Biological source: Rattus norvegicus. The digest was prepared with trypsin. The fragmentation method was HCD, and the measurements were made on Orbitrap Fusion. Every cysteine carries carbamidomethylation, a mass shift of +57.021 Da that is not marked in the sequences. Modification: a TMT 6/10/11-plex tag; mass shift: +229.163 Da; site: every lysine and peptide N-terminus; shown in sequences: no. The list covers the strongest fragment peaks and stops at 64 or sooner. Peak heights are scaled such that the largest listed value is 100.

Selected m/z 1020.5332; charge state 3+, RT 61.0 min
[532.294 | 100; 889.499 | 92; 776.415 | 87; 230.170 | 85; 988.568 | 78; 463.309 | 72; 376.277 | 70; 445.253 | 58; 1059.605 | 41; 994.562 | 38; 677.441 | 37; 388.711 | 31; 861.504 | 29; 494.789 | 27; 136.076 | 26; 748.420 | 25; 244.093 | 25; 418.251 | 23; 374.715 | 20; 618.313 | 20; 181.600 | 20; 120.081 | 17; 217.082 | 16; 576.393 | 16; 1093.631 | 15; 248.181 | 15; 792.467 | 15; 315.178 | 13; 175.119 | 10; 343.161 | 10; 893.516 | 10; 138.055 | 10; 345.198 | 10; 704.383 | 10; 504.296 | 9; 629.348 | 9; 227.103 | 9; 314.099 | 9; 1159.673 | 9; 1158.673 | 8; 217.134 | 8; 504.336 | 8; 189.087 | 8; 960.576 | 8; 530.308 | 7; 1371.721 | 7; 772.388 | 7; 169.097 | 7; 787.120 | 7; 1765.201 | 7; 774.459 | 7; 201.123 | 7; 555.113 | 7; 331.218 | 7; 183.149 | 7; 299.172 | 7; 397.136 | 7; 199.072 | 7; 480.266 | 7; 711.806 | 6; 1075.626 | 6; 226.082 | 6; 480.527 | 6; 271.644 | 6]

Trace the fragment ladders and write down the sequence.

Neutral precursor mass: 3058.578 Da, from m/z 1020.5332 at charge 3+.

The y ladder begins at 19.018 (water plus a proton) and is read from the C-terminus:
y1 376.277: +357.259 = K(+229.16)
y2 463.309: +87.032 = S
y3 576.393: +113.084 = L/I
y4 677.441: +101.048 = T
y5 792.467: +115.026 = D
y6 893.516: +101.049 = T
y7 994.562: +101.046 = T
y8 1093.631: +99.069 = V
y10 1371.721: +278.090 = tentatively D + Y, or F + M, or M + M(+15.99), order unknown
How far from the last y ion to MH+? 1687.86 = residues left unassigned

b series read N-terminus first; origin at a proton (1.007):
b1 331.218: +330.211 = T with the terminal +229.16
b2 418.251: +87.033 = S
b3 532.294: +114.043 = N
b4 629.348: +97.054 = P
b5 776.415: +147.067 = F
b6 889.499: +113.084 = L/I
b7 988.568: +99.069 = V
b8 1059.605: +71.037 = A
b9 1158.673: +99.068 = V

Joining the ladders at b 1158.673 and y 1371.721: 530.20 = residues left unassigned

So far the sequence reads TSNPFLVAV{530.20}{278.090}VTTDTLSK, with masses in place of the unread parts. L is written for L/I.

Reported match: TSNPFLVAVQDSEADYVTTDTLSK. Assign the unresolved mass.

The gap of 530.20 is QDSEA, calculated 530.197.
The gap of 278.090 is DY, calculated 278.090.
Calculated mass 3058.575 Da; observed 3058.578 Da.

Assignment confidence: secure, 99%
Peak identities: 120.081 immonium F, 136.076 immonium Y, 189.087 int SE-CO, 199.072 int SE-H2O, 201.123 int VT, 217.082 int SE, 230.170 cleaved tag, 244.093 int QD, 299.172 int AVQ, 331.218 b1, 343.161 int VQD, 376.277 y1, 418.251 b2, 463.309 y2, 504.296 a3, 532.294 b3, 576.393 y3, 629.348 b4, 677.441 y4, 748.420 a5, 774.459 y5-H2O, 776.415 b5, 792.467 y5, 861.504 a6, 889.499 b6, 893.516 y6, 960.576 a7, 988.568 b7, 994.562 y7, 1059.605 b8, 1075.626 y8-H2O, 1093.631 y8, 1158.673 b9, 1159.673 b9 M+1, 1371.721 y10